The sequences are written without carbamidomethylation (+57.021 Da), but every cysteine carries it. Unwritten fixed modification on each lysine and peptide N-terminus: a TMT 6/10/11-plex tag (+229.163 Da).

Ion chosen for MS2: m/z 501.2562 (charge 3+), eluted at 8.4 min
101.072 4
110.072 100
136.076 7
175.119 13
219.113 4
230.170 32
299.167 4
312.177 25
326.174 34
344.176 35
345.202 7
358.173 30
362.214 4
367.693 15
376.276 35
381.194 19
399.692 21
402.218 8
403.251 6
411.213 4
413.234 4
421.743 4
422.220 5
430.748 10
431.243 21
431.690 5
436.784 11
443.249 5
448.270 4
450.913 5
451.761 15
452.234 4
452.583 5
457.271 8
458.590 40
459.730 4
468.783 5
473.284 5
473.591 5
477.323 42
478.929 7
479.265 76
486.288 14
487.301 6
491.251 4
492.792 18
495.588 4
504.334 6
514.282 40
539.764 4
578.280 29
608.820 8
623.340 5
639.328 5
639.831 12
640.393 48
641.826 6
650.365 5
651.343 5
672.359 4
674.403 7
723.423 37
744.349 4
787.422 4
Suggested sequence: GGSM[Oxidation]HM[Oxidation]YTK, almost certain, 99%
Formula: C58[13C]8H106N14[15N]2O19S2
Monoisotopic mass: 1500.7471 Da
Mass error: -0.2 ppm
Cleavages seen: 6 of 8
Species: Gallus gallus
Neutral mass: 1500.747 Da
Annotated peaks:
101.072 4 none
110.072 100 immonium H
136.076 7 immonium Y
175.119 13 none
219.113 4 none
230.170 32 whole tag
299.167 4 none
312.177 25 none
326.174 34 none
344.176 35 none
345.202 7 none
358.173 30 b5++
362.214 4 none
367.693 15 none
376.276 35 y1+
381.194 19 none
399.692 21 none
402.218 8 none
403.251 6 a3+
411.213 4 none
413.234 4 b3-H2O+
421.743 4 none
422.220 5 none
430.748 10 none
431.243 21 b3+
431.690 5 b6++
436.784 11 none
443.249 5 none
448.270 4 none
450.913 5 none
451.761 15 none
452.234 4 none
452.583 5 none
457.271 8 none
458.590 40 none
459.730 4 none
468.783 5 none
473.284 5 none
473.591 5 none
477.323 42 y2+
478.929 7 none
479.265 76 none
486.288 14 none
487.301 6 none
491.251 4 none
492.792 18 none
495.588 4 none
504.334 6 none
514.282 40 b4-CH4SO+
539.764 4 none
578.280 29 b4+
608.820 8 none
623.340 5 none
639.328 5 none
639.831 12 none
640.393 48 y3+
641.826 6 none
650.365 5 none
651.343 5 b5-CH4SO+
672.359 4 none
674.403 7 none
723.423 37 y4-CH4SO+
744.349 4 none
787.422 4 y4+

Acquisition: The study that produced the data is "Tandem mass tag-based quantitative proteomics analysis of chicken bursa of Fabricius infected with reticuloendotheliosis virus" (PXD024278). Sample from Gallus gallus. Sample details: strain: specific-pathogen-free chicken; material: bursa of Fabricius; fraction: 8. Protease: trypsin. Tandem mass spectra were obtained on Q Exactive Plus by means of HCD fragmentation.